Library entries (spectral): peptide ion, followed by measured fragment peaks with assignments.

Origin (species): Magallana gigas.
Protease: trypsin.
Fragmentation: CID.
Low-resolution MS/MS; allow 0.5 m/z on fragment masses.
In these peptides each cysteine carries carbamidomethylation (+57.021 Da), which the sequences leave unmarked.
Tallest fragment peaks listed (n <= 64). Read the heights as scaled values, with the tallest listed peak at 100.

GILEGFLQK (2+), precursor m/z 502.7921
143.12 2 a2
171.14 10 b2
239.23 6
243.17 6
258.19 3 y2-NH3
275.27 4 y2
281.22 8
284.27 13 b3
300.29 3
385.36 5
388.33 5 y3
395.35 3 b4-H2O
409.09 5
413.32 22 b4
414.30 3 b4 M+1
415.18 5
417.92 100 y7²⁺
456.34 15
457.18 2
458.34 2
459.27 2
467.49 3
468.24 2
470.37 5 b5
473.65 2
474.41 3 y8²⁺
475.33 3
480.58 4
481.79 2
484.24 6
485.27 11
486.22 5
487.25 3
488.33 3
490.41 2
491.19 2
493.68 18 precursor-H2O²⁺
494.36 20
495.95 2
532.19 9
535.32 10 y4
536.32 2 y4 M+1
579.28 2
592.38 54 y5
593.37 11 y5 M+1
603.20 2
617.38 6 b6
622.58 2
629.95 2
642.44 3
660.53 7
661.35 4
704.51 3
721.43 49 y6
722.44 12 y6 M+1
727.41 2
730.47 8 b7
731.43 2 b7 M+1
817.47 2 y7-NH3
834.49 49 y7
835.47 15 y7 M+1
841.50 3 b8-NH3
858.49 17 b8
859.45 6 b8 M+1
Match probability: 0.99